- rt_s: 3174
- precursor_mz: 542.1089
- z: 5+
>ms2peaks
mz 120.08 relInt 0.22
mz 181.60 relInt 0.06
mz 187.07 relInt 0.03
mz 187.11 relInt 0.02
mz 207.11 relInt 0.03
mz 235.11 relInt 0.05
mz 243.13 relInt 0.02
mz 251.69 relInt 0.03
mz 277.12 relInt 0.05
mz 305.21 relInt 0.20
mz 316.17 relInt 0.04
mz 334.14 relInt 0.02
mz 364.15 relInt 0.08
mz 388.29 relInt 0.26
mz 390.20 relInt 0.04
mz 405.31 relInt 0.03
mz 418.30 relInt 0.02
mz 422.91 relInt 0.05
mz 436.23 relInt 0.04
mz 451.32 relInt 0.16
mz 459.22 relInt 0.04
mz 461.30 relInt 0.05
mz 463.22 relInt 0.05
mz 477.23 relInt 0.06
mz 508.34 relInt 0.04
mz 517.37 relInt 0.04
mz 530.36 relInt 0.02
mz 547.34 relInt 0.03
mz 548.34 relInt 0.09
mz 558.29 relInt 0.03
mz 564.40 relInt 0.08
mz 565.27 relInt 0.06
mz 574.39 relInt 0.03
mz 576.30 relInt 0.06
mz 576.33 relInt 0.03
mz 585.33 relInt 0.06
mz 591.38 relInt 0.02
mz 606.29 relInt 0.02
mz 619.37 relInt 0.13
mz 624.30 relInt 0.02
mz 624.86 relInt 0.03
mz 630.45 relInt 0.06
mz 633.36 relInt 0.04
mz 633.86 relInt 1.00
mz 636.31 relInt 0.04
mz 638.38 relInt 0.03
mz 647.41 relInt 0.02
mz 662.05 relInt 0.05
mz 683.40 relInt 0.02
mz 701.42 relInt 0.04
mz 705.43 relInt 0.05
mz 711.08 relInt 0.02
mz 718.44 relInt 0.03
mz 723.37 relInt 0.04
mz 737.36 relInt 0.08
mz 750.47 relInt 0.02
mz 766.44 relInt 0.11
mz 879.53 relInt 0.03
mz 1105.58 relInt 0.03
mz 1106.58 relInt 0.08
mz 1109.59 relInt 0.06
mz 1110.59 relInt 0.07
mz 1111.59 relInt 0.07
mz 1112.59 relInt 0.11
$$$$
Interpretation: VSFELFADK[+304.2071]VPK[+304.2071]TAENFR
Match probability: 99%
Chemical formula: C113[13C]14H198N26[15N]4O34 | Matched intensity: 65% | Species: Mus musculus | Precursor neutral mass: 2705.508 Da | Order not fixed by the main ion series: V1-S2, F3-E4, D8-K9, N16-R18
Ions assigned:
ion	m/z
immonium F	120.08
AD internal	187.07
b2	187.11
SF-28 internal	207.11
SF internal	235.11
EL internal	243.13
FE internal	277.12
whole tag	305.21
b3-18	316.17
FAD internal	334.14
SFE internal	364.15
FEL internal	390.20
y8^3	422.91
y3	436.23
b4	463.22
SFEL internal	477.23
PK[+304.2071] internal	530.36
DK[+304.2071] internal	548.34
b5-18	558.29
y4	565.27
b5	576.30
y7-18^2	576.33
y7^2	585.33
ADK[+304.2071] internal	619.37
y8-18^2	624.86
y8^2	633.86
y5	636.31
y11^3	638.38
DK[+304.2071]V internal	647.41
y12^3	662.05
y9^2	683.40
y13^3	711.08
ADK[+304.2071]V internal	718.44
b6	723.37
y6	737.36
FADK[+304.2071] internal	766.44

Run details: Derived from Mus musculus. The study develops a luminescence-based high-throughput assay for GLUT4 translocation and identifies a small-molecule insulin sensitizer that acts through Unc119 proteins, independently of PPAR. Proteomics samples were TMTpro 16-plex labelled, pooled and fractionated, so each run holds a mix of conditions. Experimental condition: multiplex: pooled TMTpro-16plex channels of mixed experimental conditions. Cleavage enzyme: trypsin. Tandem mass spectra were obtained on Orbitrap Eclipse by means of HCD fragmentation.